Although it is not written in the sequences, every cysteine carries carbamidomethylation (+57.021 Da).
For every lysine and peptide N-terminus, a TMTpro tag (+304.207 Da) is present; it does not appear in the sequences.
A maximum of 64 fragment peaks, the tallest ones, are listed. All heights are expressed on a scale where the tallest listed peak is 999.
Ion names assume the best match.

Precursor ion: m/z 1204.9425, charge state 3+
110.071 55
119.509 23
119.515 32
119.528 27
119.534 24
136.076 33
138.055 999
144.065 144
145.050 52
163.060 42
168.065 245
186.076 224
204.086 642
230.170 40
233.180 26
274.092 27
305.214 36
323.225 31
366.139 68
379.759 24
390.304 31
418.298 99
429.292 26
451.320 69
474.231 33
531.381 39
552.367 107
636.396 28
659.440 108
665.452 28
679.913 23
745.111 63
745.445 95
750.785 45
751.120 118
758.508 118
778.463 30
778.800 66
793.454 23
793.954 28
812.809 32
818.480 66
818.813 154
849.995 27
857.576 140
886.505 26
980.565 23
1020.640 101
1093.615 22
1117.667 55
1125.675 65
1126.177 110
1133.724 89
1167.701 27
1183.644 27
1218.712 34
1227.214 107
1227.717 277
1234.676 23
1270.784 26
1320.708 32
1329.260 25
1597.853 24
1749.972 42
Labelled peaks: y1 (451.320), y2 (552.367), y3 (665.452), y6 (980.565), b1 (418.298), b2 (531.381), b3 (659.440), b4 (758.508), b5 (857.576), b6 (1020.640), b7 (1133.724), b8 (1270.784), b11(2+) (793.454), b12(2+) (849.995), a1 (390.304), oxonium HexNAc fragment (138.055), oxonium HexNAc fragment (144.065), oxonium HexNAc-2H2O (168.065), oxonium HexNAc-H2O (186.076), oxonium HexNAc (204.086), oxonium HexHexNAc (366.139), Y0(3+) (750.785), Y1(3+) (818.480), Y0(2+) (1125.675), Y1(2+) (1227.214), H immonium (110.071), Y immonium (136.076), intact tag (305.214), Y0(3+) 13C (751.120), b11(2+) 13C (793.954), Y1(3+) 13C (818.813), Y0(2+) 13C (1126.177), Y1(2+) 13C (1227.717)
Proposed peptide: LLQVVYLHSNNITK, glycosylated (about 1362 Da of glycan, composition uncertain)
Estimated probability: 0.90
Also possible: -
Observed mass: 3611.806 Da

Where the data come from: The sample was taken from Homo sapiens. Sample details: material: aortic valve leaflet; extract: guanidine HCl extract, glycopeptide enriched (HILIC-Z); multiplexed groups: control valve, noncalcified and calcified regions of diseased valve, pooled reference. The digest was prepared with trypsin. The spectra come from Orbitrap Ascend, and fragmentation was by HCD.